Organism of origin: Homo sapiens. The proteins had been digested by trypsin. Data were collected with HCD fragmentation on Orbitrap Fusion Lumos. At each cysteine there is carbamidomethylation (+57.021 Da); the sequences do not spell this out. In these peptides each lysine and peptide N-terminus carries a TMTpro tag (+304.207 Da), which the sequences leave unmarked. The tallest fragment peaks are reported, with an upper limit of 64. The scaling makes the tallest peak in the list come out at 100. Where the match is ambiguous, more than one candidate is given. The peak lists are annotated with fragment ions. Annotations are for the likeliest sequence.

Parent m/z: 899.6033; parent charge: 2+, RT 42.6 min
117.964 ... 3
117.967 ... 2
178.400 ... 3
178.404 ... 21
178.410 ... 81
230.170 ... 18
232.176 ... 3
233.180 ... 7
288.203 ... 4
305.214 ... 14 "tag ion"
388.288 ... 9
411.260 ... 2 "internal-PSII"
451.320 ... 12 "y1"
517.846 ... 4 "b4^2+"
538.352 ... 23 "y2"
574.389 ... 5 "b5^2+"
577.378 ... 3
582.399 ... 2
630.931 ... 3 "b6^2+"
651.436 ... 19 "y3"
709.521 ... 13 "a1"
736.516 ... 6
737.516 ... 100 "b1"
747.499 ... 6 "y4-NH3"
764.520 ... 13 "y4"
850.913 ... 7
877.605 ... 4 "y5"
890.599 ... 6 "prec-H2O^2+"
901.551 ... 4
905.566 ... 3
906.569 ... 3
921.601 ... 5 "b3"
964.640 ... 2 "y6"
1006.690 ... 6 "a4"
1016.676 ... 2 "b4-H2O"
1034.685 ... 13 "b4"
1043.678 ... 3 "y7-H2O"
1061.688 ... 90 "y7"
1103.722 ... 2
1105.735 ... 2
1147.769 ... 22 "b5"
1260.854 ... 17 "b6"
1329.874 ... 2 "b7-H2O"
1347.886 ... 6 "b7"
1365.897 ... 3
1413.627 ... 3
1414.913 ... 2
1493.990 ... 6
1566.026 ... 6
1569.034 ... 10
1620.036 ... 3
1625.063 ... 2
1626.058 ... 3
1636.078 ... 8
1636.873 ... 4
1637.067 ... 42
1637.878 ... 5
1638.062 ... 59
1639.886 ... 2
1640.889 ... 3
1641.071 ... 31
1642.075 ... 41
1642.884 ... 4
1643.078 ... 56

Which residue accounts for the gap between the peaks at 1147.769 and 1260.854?
Gap 113.085: leucine or isoleucine (L/I), residue mass 113.084.

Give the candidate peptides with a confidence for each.
KPSIILSK - 99%